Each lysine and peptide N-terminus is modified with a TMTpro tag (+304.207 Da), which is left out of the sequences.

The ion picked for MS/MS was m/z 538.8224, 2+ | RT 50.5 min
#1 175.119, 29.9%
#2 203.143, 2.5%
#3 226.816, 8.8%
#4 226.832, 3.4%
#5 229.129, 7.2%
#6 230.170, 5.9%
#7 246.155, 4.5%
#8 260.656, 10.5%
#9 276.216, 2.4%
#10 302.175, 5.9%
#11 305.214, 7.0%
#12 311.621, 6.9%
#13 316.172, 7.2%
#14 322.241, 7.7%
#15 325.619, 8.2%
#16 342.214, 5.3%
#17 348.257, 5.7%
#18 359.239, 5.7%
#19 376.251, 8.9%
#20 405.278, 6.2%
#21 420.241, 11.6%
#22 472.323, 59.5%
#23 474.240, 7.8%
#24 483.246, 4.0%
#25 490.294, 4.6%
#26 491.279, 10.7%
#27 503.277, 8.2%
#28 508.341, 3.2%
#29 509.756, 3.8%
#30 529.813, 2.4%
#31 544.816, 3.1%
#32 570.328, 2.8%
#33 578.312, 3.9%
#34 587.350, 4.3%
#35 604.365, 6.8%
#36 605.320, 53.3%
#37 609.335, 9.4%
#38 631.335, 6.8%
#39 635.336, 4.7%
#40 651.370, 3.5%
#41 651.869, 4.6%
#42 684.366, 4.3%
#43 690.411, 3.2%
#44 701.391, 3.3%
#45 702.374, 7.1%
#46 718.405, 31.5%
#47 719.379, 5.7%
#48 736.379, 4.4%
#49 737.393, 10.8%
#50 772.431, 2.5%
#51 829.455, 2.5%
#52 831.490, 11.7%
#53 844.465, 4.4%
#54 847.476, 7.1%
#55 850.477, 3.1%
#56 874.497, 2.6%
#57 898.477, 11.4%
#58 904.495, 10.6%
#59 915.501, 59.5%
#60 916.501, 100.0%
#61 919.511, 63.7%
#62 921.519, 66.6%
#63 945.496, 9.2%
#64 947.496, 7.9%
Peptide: ANDLLAR
Estimated confidence: 50%
Also possible: ANDIIAR (prob. 50%)
These differ only by I and L, which have the same mass.
Neutral mass: 1075.630 Da
Fragment matches (best match): 175.119: y1, 246.155: y2, 359.239: y3, 472.323: y4, 587.350: y5, 701.391: y6, 376.251: b1, 490.294: b2, 605.320: b3, 718.405: b4, 831.490: b5, 229.129: y2-NH3, 342.214: y3-NH3, 570.328: y5-NH3, 684.366: y6-NH3, 348.257: a1, 690.411: a4, 529.813: precursor-H2O++, 305.214: whole tag

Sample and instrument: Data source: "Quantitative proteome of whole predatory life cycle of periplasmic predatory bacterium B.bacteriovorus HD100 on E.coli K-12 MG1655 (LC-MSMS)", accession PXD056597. This one is from Bdellovibrio bacteriovorus HD100. Sample conditions: strain: HD100 and K-12 MG1655; material: cell pellet; genotype: wild type; medium: Ca/HEPES buffer. The proteins had been digested by trypsin. The instrument in this experiment was Orbitrap Fusion Lumos.